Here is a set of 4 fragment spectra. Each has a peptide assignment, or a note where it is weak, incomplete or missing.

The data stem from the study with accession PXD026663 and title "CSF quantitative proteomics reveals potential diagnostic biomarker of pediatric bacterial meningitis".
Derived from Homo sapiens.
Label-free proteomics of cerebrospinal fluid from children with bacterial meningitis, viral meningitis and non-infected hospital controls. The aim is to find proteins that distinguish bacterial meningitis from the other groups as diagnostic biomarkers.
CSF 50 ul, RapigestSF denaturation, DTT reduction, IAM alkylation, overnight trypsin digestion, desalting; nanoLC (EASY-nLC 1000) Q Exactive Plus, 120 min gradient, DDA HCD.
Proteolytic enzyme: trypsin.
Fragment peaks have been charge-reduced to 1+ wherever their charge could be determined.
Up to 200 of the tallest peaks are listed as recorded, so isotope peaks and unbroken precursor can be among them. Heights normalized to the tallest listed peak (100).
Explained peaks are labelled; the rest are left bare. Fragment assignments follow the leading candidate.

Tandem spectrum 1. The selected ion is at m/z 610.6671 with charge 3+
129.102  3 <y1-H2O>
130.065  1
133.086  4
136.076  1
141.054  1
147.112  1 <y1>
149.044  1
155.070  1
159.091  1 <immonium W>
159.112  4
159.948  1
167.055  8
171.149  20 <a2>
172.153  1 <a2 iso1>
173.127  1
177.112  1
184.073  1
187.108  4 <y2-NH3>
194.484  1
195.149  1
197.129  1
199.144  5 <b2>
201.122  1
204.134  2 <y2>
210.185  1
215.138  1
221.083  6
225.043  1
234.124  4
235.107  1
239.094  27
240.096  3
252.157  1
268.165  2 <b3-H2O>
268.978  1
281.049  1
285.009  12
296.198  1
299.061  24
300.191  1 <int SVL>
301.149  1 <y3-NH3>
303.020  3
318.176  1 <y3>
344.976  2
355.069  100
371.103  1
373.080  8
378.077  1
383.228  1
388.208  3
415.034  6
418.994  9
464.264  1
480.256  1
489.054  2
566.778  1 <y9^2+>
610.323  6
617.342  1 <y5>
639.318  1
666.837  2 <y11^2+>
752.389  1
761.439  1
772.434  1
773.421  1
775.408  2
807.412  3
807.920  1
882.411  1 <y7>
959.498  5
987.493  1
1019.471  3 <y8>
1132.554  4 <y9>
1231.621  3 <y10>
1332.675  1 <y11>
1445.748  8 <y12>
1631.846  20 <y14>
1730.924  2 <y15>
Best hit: VVSVLTVLHQDWLNGK + a sodium ion in place of a proton (+21.982 Da) (site open) - 90%
Observed mass: 1828.979 Da

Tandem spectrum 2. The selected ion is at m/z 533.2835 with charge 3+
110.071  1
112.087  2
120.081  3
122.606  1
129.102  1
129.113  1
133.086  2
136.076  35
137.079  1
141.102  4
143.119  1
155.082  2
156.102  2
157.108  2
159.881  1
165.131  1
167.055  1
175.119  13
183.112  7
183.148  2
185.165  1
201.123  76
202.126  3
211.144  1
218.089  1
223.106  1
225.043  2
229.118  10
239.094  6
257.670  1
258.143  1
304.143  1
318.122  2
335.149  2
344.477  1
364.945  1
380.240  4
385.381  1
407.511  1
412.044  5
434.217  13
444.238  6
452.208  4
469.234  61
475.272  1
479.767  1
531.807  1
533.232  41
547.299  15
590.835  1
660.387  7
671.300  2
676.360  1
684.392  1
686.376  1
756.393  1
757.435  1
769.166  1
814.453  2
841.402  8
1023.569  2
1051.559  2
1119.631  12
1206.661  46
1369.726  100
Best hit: none found
Observed mass: 1596.829 Da

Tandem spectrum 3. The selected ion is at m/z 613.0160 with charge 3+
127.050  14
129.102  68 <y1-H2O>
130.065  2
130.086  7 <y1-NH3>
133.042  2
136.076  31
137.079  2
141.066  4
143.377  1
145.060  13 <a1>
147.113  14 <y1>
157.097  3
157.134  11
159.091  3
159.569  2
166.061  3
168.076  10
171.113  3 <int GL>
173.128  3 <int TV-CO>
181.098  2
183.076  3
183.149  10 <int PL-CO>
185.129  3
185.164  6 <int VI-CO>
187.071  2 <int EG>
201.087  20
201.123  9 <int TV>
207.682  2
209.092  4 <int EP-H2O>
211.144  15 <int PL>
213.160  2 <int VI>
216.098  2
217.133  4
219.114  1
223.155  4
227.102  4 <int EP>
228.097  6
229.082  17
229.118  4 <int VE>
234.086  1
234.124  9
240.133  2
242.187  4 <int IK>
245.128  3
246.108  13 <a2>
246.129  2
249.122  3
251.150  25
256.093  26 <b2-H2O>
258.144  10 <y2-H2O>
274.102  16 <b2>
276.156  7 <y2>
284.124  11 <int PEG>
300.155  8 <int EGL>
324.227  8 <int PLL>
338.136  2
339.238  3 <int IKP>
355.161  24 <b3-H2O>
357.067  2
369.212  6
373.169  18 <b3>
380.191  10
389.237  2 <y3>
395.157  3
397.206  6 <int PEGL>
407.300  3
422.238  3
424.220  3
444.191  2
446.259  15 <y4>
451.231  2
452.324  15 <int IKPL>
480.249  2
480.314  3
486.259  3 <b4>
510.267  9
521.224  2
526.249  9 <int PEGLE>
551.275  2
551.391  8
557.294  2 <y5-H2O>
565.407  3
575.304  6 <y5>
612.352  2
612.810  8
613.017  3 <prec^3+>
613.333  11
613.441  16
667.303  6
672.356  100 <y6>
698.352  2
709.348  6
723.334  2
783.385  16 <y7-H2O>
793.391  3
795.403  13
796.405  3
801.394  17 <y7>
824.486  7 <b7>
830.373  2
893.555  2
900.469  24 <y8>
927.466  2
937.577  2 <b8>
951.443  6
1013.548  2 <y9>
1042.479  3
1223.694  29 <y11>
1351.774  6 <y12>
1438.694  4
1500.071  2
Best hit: [Carbamidomethyl]-DTVIKPLLVEPEGLEK - 70%
Observed mass: 1836.026 Da

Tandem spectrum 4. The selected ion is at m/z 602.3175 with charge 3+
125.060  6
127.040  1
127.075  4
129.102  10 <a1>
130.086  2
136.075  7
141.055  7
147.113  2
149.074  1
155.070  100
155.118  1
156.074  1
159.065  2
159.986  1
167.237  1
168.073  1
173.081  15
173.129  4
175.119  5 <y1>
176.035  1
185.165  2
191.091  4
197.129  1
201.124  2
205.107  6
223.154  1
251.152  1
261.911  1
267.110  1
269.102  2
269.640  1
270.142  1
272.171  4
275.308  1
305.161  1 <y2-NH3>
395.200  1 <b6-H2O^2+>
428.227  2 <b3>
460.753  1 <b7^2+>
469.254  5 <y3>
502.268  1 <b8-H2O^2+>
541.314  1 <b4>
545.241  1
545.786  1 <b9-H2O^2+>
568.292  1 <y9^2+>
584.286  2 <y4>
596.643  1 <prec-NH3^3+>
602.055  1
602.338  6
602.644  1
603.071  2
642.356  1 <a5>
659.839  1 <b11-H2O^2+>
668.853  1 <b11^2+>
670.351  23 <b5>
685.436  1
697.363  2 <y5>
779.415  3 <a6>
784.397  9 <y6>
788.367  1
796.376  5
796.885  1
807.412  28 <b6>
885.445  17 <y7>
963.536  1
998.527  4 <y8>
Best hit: [Carbamidomethyl]-VRDIEHLTSLDFFR - 65% or VRD[Carbamidomethyl]IEHLTSLDFFR - 5%
Positional isomers that this scan does not fully resolve.
Observed mass: 1803.931 Da